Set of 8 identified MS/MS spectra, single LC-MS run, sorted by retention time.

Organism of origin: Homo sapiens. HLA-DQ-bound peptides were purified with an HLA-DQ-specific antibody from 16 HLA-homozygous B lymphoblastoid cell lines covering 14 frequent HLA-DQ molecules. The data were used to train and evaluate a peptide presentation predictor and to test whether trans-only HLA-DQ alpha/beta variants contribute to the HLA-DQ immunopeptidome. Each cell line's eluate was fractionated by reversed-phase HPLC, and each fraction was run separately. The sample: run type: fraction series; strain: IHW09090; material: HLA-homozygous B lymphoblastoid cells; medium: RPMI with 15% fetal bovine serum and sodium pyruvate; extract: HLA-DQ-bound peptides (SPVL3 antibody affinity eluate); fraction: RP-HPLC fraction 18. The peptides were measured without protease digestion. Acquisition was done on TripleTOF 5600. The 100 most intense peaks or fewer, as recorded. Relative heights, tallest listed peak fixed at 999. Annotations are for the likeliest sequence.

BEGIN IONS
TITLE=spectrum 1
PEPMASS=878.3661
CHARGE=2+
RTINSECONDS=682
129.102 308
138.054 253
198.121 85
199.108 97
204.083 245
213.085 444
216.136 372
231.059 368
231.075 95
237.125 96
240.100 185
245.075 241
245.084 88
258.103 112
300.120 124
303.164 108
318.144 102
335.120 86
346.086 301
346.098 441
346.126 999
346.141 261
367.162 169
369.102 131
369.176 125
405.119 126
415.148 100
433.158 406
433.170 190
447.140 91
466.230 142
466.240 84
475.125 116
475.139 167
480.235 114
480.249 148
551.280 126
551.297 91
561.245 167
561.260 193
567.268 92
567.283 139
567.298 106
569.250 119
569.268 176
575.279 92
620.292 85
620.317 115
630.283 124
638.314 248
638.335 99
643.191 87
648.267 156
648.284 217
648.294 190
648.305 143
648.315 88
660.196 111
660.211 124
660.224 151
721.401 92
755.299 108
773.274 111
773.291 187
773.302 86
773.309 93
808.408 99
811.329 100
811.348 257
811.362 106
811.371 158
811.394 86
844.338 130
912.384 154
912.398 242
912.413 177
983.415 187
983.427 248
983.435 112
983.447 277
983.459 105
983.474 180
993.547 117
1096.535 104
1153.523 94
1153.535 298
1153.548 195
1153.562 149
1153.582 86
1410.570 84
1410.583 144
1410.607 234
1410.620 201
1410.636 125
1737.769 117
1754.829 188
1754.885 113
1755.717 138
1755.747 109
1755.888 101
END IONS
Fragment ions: 346.126 is y(3) +PDD, 433.158 is y(4) +S, 561.245 is y(5) +K, 648.284 is y(6) +S, 811.348 is y(7) +Y, 912.398 is y(8) +T, 983.435 is y(9) +A, 1096.535 is y(10) +L, 1153.535 is y(11) +G, 1410.636 is y(13) +EQ, 231.059 is b(2) +DD, 346.086 is b(3) +D, 475.125 is b(4) +E, 660.211 is b(6) +QG, 773.291 is b(7) +L, 844.338 is b(8) +A, 1410.607 is b(13), 415.148 is y(4)-H2O, 630.283 is y(6)-H2O, 643.191 is b(6)-NH3, 755.299 is b(7)-H2O, 1755.717 is parent, 300.120 is internal-SPD, 303.164 is internal-SKS, 466.230 is internal-YSKS, 480.249 is internal-TYSK
Leading candidate: DDDEQGLATYSKSPDD
Match probability: 99%
Residues whose order the peaks leave open: P14-D16

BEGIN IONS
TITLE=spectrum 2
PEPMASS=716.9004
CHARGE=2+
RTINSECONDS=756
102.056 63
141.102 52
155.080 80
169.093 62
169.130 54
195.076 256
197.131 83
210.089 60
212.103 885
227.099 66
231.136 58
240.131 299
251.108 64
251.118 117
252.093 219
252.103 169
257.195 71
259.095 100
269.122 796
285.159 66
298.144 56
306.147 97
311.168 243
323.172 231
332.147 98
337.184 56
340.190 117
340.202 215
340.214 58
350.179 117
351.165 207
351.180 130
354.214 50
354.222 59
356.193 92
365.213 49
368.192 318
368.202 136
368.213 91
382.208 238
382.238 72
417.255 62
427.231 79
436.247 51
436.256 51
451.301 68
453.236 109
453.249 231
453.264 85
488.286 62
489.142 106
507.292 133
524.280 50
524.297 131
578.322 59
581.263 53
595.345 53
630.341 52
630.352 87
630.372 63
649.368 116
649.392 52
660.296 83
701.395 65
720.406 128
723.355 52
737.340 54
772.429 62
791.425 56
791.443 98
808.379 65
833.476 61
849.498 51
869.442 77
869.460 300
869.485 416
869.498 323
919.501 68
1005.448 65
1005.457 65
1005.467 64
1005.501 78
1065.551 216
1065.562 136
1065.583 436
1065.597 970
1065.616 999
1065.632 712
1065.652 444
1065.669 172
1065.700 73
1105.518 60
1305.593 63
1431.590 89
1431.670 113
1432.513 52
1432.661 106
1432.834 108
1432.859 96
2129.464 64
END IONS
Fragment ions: 488.286 is y(5), 630.352 is y(7) +AA, 701.395 is y(8) +A, 772.429 is y(9) +A, 869.485 is y(10) +P, 1065.597 is y(12) +PV, 212.103 is b(2) +NP, 269.122 is b(3) +G, 368.192 is b(4) +V, 195.076 is b(2)-NH3, 251.118 is b(3)-H2O, 252.093 is b(3)-NH3, 350.179 is b(4)-H2O, 351.165 is b(4)-NH3, 382.208 is internal-PAAAA, 436.256 is internal-PVPAA, 507.292 is internal-PVPAAA
Leading candidate: NPGVPVPAAAAAAAQK
Match probability: 99%
Residues whose order the peaks leave open: N1-P2, P5-V6, A12-K16

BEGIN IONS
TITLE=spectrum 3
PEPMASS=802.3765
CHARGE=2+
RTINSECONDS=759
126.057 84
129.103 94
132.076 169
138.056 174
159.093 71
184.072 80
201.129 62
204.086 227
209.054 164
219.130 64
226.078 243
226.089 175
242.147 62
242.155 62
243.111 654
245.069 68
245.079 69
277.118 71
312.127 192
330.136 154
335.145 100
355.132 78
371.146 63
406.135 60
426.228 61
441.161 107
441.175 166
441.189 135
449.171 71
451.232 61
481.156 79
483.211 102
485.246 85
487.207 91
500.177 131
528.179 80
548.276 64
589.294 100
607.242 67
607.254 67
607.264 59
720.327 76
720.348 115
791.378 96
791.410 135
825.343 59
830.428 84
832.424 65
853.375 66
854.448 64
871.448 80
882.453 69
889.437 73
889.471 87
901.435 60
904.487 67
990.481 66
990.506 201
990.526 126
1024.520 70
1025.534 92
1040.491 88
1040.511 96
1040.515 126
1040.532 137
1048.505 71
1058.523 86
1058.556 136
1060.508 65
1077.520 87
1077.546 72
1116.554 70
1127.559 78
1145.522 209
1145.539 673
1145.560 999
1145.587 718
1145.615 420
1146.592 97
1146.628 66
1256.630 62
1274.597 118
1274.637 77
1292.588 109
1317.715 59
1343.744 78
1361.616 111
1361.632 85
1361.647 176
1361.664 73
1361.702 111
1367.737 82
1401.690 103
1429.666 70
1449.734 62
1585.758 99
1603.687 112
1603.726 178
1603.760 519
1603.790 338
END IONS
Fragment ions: 607.242 is y(5), 720.327 is y(6) +L, 791.378 is y(7) +A, 1048.505 is y(10) +GSI, 1145.560 is y(11) +P, 1274.597 is y(12) +E, 243.111 is b(2) +NQ, 330.136 is b(3) +S, 1361.632 is b(13), 1127.559 is y(11)-H2O, 226.078 is b(2)-NH3, 312.127 is b(3)-H2O, 441.175 is b(4)-H2O, 1603.726 is parent
Leading candidate: NQSEPGSIALNSYHS
Match probability: 99%
Residues whose order the peaks leave open: N1-Q2, G6-I8, N11-Y13, H14-S15

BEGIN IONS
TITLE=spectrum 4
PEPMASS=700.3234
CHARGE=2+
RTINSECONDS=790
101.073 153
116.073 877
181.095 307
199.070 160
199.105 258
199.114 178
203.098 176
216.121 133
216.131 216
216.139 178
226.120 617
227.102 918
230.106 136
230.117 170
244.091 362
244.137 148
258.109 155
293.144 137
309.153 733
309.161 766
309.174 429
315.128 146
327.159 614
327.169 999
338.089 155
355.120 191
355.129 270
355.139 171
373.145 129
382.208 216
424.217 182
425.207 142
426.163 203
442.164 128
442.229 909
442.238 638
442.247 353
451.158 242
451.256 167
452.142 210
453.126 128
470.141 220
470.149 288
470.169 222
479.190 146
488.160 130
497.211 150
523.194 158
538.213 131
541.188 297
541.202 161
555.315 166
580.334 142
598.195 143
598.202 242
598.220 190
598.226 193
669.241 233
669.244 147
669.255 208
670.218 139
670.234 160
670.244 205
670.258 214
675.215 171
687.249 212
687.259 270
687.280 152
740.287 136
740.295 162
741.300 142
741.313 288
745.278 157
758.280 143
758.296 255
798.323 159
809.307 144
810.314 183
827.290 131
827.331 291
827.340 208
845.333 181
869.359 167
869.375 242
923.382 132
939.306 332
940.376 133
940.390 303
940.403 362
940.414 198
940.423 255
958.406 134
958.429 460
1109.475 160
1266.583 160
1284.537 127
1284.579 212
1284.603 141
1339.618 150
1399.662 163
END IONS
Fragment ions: 116.073 is y(1) +P, 442.229 is y(4) +PTQ, 555.315 is y(5) +L, 244.091 is b(2) +EN, 488.160 is b(4) +ED, 687.259 is b(7) +AGA, 758.296 is b(8) +A, 845.333 is b(9) +S, 958.406 is b(10) +L, 1284.579 is b(13) +PTQ, 226.120 is y(2)-H2O, 227.102 is y(2)-NH3, 327.169 is y(3)-H2O, 424.217 is y(4)-H2O, 425.207 is y(4)-NH3, 355.129 is b(3)-H2O, 470.149 is b(4)-H2O, 541.188 is b(5)-H2O, 598.202 is b(6)-H2O, 669.244 is b(7)-H2O, 670.234 is b(7)-NH3, 740.287 is b(8)-H2O, 827.331 is b(9)-H2O, 940.403 is b(10)-H2O, 1266.583 is b(13)-H2O, 315.128 is internal-DAGA
Leading candidate: ENEDAGAASLPTQP
Match probability: 99%
Residues whose order the peaks leave open: E1-N2, E3-D4, A5-A7, P11-Q13

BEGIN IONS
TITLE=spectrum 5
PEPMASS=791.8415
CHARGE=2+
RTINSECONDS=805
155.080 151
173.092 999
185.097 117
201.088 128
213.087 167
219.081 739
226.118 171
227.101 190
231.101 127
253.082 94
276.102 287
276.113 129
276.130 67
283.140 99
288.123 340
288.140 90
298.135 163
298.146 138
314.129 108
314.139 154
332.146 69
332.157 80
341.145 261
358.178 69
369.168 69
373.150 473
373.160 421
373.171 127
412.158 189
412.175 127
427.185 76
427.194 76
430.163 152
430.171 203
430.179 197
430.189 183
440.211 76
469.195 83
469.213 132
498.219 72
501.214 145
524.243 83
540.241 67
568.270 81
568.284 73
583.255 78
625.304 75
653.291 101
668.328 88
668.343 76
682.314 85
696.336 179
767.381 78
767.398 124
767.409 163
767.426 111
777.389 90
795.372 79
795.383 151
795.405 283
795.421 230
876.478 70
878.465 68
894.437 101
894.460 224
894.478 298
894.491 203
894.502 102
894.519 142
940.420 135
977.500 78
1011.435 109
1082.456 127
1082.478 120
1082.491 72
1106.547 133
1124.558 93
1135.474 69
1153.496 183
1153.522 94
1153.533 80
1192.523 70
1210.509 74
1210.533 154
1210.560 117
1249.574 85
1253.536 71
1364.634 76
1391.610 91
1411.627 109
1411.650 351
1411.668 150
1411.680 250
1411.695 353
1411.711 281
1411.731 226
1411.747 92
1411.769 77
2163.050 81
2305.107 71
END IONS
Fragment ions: 219.081 is y(2) +PC, 276.102 is y(3) +G, 373.150 is y(4) +P, 430.179 is y(5) +G, 501.214 is y(6) +A, 314.139 is b(3) +SPE, 540.241 is b(5) +PE, 1011.435 is b(10), 1082.456 is b(11) +A, 1153.496 is b(12) +A, 1210.533 is b(13) +G, 1135.474 is b(12)-H2O, 1192.523 is b(13)-H2O
Leading candidate: SPEPEAEAEAAAGPGPC
Match probability: 90%
Residues whose order the peaks leave open: S1-E3, P4-E5, A6-A10, P16-C17
Looks chimeric with: VPQDQGGLVTETADPG, 2+, precursor 792.38. Ions: 173.092 is y(2), 682.314 is b(7), 795.405 is b(8), 1124.558 is b(11), 1411.680 is b(14)

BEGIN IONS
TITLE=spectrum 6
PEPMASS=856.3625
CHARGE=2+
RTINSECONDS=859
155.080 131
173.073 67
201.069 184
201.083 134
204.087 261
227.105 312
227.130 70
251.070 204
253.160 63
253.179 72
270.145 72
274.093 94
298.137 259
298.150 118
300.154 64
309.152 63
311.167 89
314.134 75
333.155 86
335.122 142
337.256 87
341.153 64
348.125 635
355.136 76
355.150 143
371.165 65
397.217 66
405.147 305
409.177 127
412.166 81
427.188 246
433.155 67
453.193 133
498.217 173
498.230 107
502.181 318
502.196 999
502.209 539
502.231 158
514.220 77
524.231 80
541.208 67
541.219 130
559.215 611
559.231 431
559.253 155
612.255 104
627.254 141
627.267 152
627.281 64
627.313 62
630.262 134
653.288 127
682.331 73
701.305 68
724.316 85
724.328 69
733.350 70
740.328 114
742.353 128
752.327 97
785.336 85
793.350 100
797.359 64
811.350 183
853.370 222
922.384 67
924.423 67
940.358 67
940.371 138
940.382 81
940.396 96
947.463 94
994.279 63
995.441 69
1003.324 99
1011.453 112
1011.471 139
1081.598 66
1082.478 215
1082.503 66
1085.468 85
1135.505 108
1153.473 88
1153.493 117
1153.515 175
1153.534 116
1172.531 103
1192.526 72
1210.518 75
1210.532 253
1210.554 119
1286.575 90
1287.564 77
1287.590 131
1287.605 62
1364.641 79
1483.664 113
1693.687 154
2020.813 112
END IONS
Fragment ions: 251.070 is y(2) +CE, 348.125 is y(3) +P, 405.147 is y(4) +G, 502.196 is y(5) +P, 559.215 is y(6) +G, 630.262 is y(7) +A, 701.305 is y(8) +A, 314.134 is b(3) +SPE, 811.350 is b(8), 940.396 is b(9) +E, 1082.478 is b(11) +AA, 1153.493 is b(12) +A, 1210.518 is b(13) +G, 541.208 is y(6)-H2O, 612.255 is y(7)-H2O, 793.350 is b(8)-H2O, 922.384 is b(9)-H2O, 1135.505 is b(12)-H2O, 1192.526 is b(13)-H2O, 627.267 is internal-PEAEAE
Leading candidate: SPEPEAEAEAAAGPGPCE
Match probability: 99%
Residues whose order the peaks leave open: S1-E3, P4-A8, C17-E18

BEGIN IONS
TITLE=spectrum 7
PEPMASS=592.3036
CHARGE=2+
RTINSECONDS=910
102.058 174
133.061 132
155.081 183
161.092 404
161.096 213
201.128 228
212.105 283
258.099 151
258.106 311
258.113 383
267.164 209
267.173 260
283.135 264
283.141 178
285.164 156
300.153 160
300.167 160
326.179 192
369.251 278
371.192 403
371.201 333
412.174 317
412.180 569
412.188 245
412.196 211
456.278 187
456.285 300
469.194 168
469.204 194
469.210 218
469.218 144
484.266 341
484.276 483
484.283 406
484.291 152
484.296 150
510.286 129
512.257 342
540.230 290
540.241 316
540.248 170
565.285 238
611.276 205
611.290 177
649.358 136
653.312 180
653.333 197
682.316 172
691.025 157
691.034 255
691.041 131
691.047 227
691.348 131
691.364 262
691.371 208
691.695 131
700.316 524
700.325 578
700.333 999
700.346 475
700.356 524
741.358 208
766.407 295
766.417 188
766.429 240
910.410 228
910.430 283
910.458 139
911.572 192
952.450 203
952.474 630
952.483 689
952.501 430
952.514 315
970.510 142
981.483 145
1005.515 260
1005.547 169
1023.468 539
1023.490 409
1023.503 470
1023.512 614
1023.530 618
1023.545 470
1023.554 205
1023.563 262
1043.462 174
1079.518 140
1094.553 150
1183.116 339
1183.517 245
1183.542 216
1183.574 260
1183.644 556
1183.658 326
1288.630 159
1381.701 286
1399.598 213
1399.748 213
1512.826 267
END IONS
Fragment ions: 161.092 is y(2) +AA, 700.325 is y(9), 371.192 is b(4), 484.276 is b(5) +L, 766.407 is b(9), 952.474 is b(11) +EG, 1023.512 is b(12) +A, 1094.553 is b(13) +A, 682.316 is y(9)-H2O, 910.430 is y(11)-H2O, 456.278 is a(5)
Leading candidate: LAADLPGGAEGAAA
Match probability: 90%
Residues whose order the peaks leave open: L1-D4, P6-A9, E10-G11

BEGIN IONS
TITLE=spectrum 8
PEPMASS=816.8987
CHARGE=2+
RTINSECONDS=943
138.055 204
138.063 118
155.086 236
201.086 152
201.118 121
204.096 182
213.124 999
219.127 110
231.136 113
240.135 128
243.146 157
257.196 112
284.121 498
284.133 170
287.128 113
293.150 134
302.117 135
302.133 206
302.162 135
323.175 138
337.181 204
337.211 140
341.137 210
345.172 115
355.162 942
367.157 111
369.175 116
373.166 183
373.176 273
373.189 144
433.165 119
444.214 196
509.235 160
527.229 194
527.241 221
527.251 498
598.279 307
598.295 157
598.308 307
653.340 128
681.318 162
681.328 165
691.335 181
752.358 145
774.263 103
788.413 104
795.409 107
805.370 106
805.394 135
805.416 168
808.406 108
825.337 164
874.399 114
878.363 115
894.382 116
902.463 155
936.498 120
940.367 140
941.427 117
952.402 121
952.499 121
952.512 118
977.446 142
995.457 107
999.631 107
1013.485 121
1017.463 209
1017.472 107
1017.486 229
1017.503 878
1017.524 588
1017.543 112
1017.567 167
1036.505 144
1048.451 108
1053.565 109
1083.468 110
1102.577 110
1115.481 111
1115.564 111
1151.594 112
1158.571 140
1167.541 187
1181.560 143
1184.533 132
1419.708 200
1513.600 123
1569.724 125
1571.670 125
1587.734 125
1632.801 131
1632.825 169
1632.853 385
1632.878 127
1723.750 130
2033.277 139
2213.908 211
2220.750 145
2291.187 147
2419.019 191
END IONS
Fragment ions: 213.124 is y(2) +PP, 681.318 is y(8), 752.358 is y(9) +A, 1017.503 is y(12) +PPA, 201.086 is b(2) +[+42.0106]-SA, 302.133 is b(3) +T, 373.176 is b(4) +A, 444.214 is b(5) +A, 805.394 is y(10)-H2O, 284.121 is b(3)-H2O, 355.162 is b(4)-H2O, 527.251 is b(6)-H2O, 598.279 is b(7)-H2O, 240.135 is internal-PAA
Leading candidate: [+42.0106]-SATAATAPPAAPAGEGGPP
Match probability: 90%
Residues whose order the peaks leave open: S1-A2, T6-A7, P8-A10, P12-G17